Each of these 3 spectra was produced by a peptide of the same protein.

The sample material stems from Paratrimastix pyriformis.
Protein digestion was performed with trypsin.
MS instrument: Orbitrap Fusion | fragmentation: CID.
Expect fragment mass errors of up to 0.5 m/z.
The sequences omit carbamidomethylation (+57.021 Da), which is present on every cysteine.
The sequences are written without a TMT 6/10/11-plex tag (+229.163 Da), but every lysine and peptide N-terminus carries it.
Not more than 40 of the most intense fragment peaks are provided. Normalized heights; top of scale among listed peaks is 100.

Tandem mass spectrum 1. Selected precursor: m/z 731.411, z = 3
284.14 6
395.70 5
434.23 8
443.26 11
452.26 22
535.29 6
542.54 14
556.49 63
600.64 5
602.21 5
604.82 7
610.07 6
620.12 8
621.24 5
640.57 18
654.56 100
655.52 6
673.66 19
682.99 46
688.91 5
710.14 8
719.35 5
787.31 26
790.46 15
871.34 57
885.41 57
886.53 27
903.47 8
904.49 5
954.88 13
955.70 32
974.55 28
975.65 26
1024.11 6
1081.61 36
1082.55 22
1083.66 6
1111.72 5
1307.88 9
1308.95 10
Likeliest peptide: AAIAYALAHPVPPAPAPAHQ
How sure: almost certain, 99%
Interpreted peaks:
* 284.14 = y2
* 395.70 = b6++
* 434.23 = y4-H2O
* 443.26 = y9++
* 452.26 = y4
* 556.49 = b9++ or b4
* 604.82 = b10++
* 610.07 = y12++
* 620.12 = y6
* 654.56 = b11++
* 682.99 = b19+++
* 719.35 = b5
* 787.31 = b14++
* 790.46 = b6
* 871.34 = b16++
* 885.41 = y9
* 886.53 = y9 M+1
* 903.47 = b7
* 904.49 = b7 M+1
* 954.88 = b18++
* 974.55 = b8
* 1081.61 = y11
* 1082.55 = y11 M+1
* 1111.72 = b9
* 1307.88 = b11

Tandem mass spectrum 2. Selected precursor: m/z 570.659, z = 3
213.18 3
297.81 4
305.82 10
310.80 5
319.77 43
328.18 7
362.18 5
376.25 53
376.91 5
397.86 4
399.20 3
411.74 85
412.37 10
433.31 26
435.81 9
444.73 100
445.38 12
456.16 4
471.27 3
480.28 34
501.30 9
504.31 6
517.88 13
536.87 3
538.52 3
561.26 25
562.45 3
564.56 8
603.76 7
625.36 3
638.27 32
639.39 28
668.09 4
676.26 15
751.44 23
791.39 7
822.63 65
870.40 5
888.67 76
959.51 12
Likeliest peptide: AVTHIAPDDGAGK
How sure: almost certain, 99%
Interpreted peaks:
* 319.77 = b4++
* 376.25 = y1
* 411.74 = b6++
* 433.31 = y2
* 435.81 = y7-H2O++
* 444.73 = y7++
* 480.28 = y8++
* 501.30 = b3
* 504.31 = y3
* 517.88 = b8++
* 536.87 = y9++
* 561.26 = y4
* 562.45 = y4 M+1
* 603.76 = b10++
* 638.27 = b4
* 668.09 = b12++
* 676.26 = y5
* 751.44 = b5
* 791.39 = y6
* 822.63 = b6
* 870.40 = y7-H2O
* 959.51 = y8

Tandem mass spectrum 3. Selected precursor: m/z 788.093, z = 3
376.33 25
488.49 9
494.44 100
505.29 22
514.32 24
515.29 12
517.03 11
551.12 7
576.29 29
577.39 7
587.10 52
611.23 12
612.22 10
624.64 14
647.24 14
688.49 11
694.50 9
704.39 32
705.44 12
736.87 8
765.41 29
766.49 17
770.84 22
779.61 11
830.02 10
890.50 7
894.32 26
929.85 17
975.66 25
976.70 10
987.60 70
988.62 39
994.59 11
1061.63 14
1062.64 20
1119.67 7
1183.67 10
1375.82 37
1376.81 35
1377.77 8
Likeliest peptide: PQFYPIGSAGQPWGAAEK
How sure: almost certain, 99%
Interpreted peaks:
* 376.33 = y1
* 494.44 = y7++
* 505.29 = y2
* 517.03 = b7++
* 576.29 = y3
* 577.39 = y3 M+1
* 587.10 = y9++
* 624.64 = b10++
* 647.24 = y4
* 688.49 = b11++
* 694.50 = y12++
* 704.39 = y5
* 705.44 = y5 M+1
* 736.87 = b12++
* 765.41 = b4
* 766.49 = b4 M+1
* 830.02 = b13++
* 890.50 = y6
* 894.32 = b15++
* 929.85 = b16++
* 975.66 = b6
* 976.70 = b6 M+1
* 987.60 = y7
* 988.62 = y7 M+1
* 1119.67 = b8
* 1375.82 = b11
* 1376.81 = b11 M+1

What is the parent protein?
Succinylglutamate desuccinylase / Aspartoacylase family protein (PAPYR_6486, A0ABQ8UKW6).

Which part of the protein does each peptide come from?
PQFYPIGSAGQPWGAAEK (2-19), AVTHIAPDDGAGK (230-242), AAIAYALAHPVPPAPAPAHQ (300-319).

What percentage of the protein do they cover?
Residues covered: 51; residues in the protein: 319; coverage: 16%.